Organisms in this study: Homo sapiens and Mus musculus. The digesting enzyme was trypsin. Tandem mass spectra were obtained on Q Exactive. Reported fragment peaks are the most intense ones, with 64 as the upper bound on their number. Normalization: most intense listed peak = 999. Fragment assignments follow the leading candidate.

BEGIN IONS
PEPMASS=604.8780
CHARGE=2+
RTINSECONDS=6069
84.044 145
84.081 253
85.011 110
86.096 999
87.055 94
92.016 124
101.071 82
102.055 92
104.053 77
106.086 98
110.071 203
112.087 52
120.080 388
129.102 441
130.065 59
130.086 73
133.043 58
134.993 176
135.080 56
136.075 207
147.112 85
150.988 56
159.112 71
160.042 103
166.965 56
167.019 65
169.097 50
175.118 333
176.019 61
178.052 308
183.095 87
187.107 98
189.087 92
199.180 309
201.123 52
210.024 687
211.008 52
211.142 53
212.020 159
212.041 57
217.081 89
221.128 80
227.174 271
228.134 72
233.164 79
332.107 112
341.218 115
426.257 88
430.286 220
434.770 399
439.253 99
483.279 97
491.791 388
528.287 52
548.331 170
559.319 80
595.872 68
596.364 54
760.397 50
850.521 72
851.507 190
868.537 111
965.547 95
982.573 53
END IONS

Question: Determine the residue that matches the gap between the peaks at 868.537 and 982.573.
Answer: Subtraction gives 114.036, which matches the residue mass of asparagine (N) (114.043).

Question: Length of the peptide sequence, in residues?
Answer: It has 10 residues.

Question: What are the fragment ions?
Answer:
175.118	y_1
430.286	y_3
868.537	y_7
434.770	y_7++
982.573	y_8
491.791	y_8++
548.331	y_9++
227.174	b_2
341.218	b_3
528.287	y_4-NH3
850.521	y_7-H2O
851.507	y_7-NH3
426.257	y_7-NH3++
965.547	y_8-NH3
483.279	y_8-NH3++
199.180	a_2
595.872	precursor-H2O++
596.364	precursor-NH3++
211.142	internal-PL
228.134	internal-LN
439.253	internal-PLLD
86.096	immonium L/I
87.055	immonium N
112.087	immonium R-NH3

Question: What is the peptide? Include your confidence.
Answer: ILNPLLDRVR
How sure: confident